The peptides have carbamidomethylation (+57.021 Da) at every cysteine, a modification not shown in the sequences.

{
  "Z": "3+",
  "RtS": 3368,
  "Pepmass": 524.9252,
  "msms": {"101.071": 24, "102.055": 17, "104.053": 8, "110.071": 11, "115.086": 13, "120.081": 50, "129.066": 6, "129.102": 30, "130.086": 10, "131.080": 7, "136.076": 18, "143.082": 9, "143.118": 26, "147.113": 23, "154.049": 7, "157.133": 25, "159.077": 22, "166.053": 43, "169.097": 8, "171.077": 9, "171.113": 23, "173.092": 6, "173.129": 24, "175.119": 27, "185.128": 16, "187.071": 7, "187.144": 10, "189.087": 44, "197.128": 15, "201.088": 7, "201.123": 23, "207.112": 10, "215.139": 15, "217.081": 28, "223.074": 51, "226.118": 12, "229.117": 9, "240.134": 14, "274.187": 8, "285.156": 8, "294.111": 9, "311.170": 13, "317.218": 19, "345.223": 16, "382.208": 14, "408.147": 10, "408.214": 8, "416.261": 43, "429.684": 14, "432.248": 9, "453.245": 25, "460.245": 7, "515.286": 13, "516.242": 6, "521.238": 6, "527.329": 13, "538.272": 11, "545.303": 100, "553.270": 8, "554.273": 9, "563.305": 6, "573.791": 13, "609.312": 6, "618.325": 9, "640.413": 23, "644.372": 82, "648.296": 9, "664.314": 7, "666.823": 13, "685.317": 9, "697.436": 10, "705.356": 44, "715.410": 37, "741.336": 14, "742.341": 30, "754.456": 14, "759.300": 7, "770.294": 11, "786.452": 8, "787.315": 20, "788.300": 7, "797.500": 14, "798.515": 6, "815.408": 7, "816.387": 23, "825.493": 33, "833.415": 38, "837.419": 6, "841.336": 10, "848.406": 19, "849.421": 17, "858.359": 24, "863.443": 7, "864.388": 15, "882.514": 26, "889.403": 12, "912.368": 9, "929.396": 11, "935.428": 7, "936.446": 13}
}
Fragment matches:
* 175.119 = y1
* 274.187 = y2
* 345.223 = y3
* 416.261 = y4
* 545.303 = y5
* 644.372 = y6
* 715.410 = y7
* 786.452 = y8
* 171.113 = b2
* 285.156 = b3
* 787.315 = b8
* 858.359 = b9
* 929.396 = b10
* 770.294 = b8-NH3
* 841.336 = b9-NH3
* 912.368 = b10-NH3
* 143.118 = a2
* 102.055 = immonium E
Ranked matches:
1. VANSDEGNAAVEAAVR | 0.99
Precursor error: -0.1 ppm | Matched intensity: 27% | Order not fixed by the main ion series: V1-A2, S4-N8
Likely interfering peptide: SEQSWDGLK (2+, m/z 525.25): y1 147.113, b2 217.081, y3 317.218, y4 432.248, y5 618.325, y6 705.356, y7 833.415

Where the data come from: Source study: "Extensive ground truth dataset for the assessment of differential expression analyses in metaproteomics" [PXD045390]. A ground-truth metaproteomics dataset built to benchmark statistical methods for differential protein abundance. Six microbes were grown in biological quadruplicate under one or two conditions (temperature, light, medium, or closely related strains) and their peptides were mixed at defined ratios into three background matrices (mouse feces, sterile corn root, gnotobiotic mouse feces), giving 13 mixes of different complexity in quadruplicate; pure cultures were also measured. The proteins had been digested by trypsin. Run on Orbitrap Exploris 480, fragmented with HCD.